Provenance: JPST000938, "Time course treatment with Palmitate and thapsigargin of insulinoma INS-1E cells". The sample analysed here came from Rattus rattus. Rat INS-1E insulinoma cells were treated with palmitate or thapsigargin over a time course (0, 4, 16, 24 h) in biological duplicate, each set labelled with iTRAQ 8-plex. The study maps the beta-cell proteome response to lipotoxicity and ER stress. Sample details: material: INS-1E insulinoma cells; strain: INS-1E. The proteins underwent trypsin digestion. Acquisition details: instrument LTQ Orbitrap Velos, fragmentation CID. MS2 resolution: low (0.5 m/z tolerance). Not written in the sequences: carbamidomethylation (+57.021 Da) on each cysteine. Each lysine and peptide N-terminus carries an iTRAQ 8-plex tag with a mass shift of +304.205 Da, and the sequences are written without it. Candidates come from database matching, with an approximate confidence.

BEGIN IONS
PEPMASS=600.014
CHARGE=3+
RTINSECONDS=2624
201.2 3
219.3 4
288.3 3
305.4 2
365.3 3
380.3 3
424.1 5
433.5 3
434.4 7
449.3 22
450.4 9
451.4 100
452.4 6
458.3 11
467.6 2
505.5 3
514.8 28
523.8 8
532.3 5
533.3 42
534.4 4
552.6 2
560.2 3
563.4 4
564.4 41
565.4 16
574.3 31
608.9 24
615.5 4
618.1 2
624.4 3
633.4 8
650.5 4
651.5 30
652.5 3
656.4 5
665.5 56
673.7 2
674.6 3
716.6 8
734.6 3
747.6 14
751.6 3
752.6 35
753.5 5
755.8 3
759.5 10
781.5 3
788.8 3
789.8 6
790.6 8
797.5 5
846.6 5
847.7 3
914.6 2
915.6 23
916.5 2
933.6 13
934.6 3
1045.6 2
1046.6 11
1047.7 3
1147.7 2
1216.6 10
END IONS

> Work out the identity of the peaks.
451.4 -> y1 +K | 564.4 -> y2 +L | 651.5 -> y3 +S | 752.6 -> y4 +T | 633.4 -> y9^2+ | 533.3 -> b2 +EV | 759.5 -> b4 +PE | 846.6 -> b5 +S | 933.6 -> b6 +S | 1046.6 -> b7 +L | 1147.7 -> b8 +T | 574.3 -> b8^2+ | 618.1 -> b9^2+ +S | 624.4 -> y9-H2O^2+ | 915.6 -> b6-H2O | 458.3 -> b6-H2O^2+ | 514.8 -> b7-H2O^2+ | 1216.6 -> b9-H2O | 608.9 -> b9-H2O^2+ | 665.5 -> b10-H2O^2+ | 505.5 -> a2 | 452.4 -> y1 isotope | 534.4 -> b2 isotope | 565.4 -> y2 isotope | 652.5 -> y3 isotope | 753.5 -> y4 isotope | 847.7 -> b5 isotope | 916.5 -> b6-H2O isotope | 934.6 -> b6 isotope | 1047.7 -> b7 isotope

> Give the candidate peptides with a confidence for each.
{"EVPESSLTSLK": "99%"}

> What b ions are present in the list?
b2, b4, b5, b6, b7, b8 and b9.